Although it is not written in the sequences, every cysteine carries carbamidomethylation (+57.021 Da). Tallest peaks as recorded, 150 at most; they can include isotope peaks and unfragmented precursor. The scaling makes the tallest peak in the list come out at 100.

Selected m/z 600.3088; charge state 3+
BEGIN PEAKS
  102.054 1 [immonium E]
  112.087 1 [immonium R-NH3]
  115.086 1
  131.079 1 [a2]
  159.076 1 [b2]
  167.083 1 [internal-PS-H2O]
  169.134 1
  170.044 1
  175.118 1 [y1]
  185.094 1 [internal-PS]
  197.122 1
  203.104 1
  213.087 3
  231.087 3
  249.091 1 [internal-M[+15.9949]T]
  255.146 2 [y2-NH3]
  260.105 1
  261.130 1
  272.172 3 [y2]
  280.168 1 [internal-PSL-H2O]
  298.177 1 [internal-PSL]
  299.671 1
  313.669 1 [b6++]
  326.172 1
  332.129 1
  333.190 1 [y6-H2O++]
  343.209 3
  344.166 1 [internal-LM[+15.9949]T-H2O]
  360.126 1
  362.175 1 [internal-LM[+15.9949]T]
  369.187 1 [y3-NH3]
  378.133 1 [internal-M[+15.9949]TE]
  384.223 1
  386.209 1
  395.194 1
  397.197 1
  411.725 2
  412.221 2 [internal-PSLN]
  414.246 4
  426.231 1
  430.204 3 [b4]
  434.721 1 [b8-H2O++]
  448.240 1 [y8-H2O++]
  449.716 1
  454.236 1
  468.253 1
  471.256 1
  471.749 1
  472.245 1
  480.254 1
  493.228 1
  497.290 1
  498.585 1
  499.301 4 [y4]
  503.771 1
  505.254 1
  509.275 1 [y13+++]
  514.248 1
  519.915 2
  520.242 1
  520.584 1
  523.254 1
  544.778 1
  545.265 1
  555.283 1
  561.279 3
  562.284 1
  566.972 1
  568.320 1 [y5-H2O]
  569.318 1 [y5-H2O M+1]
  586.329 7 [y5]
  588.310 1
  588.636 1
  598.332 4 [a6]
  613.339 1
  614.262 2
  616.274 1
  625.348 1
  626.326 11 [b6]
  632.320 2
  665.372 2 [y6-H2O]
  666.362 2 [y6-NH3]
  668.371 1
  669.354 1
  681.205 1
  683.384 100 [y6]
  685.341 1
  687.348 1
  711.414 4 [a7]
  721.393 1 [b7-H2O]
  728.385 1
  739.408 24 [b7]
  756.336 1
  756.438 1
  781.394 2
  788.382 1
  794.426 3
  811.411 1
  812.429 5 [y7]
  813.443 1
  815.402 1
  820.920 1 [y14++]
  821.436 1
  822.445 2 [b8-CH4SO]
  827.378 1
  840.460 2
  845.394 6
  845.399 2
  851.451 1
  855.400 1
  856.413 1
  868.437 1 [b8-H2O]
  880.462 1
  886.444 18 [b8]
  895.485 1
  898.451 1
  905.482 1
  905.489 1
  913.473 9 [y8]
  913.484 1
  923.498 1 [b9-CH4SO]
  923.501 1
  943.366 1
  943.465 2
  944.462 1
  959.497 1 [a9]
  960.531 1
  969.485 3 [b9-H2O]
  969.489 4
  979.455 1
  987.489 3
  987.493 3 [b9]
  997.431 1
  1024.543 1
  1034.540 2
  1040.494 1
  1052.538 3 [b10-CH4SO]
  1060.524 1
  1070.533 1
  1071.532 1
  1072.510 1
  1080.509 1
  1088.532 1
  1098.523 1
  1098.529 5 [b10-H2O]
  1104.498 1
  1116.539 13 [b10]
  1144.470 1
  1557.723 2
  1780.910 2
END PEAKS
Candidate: ASDRPVLM[+15.9949]TEPSLNPR 0.99
Modifications: oxidation on M8 | Formula: C75H127N23O26S | Mass error: +0.1 ppm | Cleavages seen: 12 of 15 | Species: Sus scrofa

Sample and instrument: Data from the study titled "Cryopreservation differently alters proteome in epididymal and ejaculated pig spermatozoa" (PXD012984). The sample comes from Sus scrofa domesticus. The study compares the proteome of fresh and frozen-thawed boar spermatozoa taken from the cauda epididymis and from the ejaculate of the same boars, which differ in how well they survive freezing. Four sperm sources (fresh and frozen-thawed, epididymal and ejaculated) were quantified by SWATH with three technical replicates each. Digest: trypsin. What were the spectra measured on? TripleTOF 5600.